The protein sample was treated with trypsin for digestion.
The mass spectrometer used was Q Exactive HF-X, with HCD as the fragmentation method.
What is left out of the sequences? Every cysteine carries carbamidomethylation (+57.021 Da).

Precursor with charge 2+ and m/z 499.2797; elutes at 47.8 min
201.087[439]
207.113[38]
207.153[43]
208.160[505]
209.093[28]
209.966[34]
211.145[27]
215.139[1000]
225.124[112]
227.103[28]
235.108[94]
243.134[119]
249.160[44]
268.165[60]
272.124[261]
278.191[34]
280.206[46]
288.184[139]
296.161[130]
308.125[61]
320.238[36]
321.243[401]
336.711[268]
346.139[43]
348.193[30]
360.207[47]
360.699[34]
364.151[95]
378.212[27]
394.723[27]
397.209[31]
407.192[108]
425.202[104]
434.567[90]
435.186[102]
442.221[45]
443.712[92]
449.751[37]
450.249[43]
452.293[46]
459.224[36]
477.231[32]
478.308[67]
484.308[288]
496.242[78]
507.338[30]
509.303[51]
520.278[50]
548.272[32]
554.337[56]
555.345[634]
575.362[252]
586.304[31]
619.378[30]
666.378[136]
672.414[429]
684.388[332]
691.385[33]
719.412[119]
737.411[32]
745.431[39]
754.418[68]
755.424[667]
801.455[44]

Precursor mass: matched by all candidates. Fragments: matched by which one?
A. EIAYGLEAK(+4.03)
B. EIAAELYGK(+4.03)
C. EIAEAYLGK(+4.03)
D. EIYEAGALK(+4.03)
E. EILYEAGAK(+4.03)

Answer: C
Matched b and y ion counts: 5 for A, 6 for B, 8 for C, 3 for D and 3 for E.

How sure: 0.99
Peaks accounted for:
215.139,a2
755.424,y7
555.345,y5
208.160,y2
201.087,int AE
321.243,y3
684.388,y6
484.308,y4
272.124,int AEA
666.378,y6-H2O
296.161,b3-H2O
243.134,b2
225.124,b2-H2O
425.202,b4-H2O
435.186,int AEAY
364.151,int EAY
235.108,int AY
496.242,b5-H2O
346.139,int EAY-H2O
207.113,int AY-CO
737.411,y7-H2O
348.193,int AYL
378.212,y7(2+)